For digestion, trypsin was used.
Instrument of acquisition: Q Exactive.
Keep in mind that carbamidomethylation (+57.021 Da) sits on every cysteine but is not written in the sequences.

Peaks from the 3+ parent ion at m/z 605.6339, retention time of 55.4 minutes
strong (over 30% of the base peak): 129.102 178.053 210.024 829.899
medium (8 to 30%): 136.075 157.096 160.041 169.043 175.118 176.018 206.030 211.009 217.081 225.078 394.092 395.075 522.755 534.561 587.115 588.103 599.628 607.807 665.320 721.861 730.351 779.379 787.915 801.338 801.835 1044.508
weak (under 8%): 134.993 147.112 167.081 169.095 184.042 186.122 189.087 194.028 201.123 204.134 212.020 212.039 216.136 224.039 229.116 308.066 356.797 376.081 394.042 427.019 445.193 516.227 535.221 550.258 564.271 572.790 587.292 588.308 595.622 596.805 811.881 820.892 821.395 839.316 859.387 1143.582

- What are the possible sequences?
  GVTDLDAVGKEGGSHTGSK (confidence 0.99)

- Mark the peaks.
  a2+ at 129.10 | y1+ at 147.11 | b2+ at 157.10 | y2-H2O+ at 216.14 | internal-TDLD at 445.19 | y11++ at 522.76 | parent-H2O+++ at 599.63 | y13++ at 607.81 | y14++ at 665.32 | y15++ at 721.86 | y8+ at 730.35 | y16++ at 779.38 | y17-H2O++ at 820.89 | y17-H2O++ isotope at 821.40 | y17++ at 829.90 | y9+ at 859.39 | y11+ at 1044.51

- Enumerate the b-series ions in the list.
  b2.